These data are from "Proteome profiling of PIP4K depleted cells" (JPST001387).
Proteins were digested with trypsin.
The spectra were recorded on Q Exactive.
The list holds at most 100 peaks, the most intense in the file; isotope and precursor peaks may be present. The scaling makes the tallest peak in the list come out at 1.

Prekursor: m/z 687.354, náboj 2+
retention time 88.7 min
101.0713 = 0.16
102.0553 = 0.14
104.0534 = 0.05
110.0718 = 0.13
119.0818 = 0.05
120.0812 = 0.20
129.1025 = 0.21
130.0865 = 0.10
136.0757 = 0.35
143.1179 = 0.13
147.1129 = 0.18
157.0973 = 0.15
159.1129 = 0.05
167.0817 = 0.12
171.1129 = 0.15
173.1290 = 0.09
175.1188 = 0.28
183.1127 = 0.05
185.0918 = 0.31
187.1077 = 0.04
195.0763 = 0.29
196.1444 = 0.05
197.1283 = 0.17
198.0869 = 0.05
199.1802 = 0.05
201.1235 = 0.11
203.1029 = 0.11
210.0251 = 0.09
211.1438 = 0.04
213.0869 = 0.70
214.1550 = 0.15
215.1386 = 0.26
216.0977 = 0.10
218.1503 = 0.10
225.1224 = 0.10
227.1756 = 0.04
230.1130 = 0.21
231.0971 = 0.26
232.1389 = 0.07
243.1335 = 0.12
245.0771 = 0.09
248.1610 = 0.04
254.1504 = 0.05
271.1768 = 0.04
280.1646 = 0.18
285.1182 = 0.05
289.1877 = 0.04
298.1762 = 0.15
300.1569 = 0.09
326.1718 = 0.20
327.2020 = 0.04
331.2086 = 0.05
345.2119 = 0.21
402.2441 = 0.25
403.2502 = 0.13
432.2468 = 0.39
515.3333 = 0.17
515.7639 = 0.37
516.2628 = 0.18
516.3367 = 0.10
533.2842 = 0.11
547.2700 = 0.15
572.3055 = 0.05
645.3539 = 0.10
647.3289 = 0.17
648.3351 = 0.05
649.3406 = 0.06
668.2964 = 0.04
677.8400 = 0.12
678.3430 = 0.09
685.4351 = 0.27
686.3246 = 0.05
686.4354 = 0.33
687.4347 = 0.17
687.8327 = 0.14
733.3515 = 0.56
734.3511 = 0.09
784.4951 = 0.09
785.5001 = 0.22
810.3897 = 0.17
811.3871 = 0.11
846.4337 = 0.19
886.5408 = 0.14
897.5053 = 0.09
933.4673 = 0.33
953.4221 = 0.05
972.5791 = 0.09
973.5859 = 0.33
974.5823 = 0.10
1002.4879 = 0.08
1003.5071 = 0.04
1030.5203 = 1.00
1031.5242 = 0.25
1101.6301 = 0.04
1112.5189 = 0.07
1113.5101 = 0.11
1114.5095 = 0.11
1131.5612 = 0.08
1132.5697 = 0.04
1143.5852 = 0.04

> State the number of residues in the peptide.
12 residues in total.

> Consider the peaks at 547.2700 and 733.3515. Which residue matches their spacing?
The gap is 186.0815, which matches tryptophan (W), residue mass 186.0793.

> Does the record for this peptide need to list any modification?
No, nothing to report.

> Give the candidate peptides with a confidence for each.
  ETLPSIWDSPTK [almost certain]

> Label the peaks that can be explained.
102.0553 a1, 129.1025 y1-18, 130.0865 y1-17, 147.1129 y1, 203.1029 a2, 213.0869 b2-18, 231.0971 b2, 248.1610 y2, 280.1646 LPS-18 internal, 298.1762 LPS internal, 326.1718 b3-18, 327.2020 y3-18, 345.2119 y3, 432.2468 y4, 515.7639 y9^2+, 516.2628 y9^2+ 13C, 547.2700 y5, 572.3055 y10^2+, 733.3515 y6, 734.3511 y6 13C, 846.4337 y7, 933.4673 y8, 1030.5203 y9, 1031.5242 y9 13C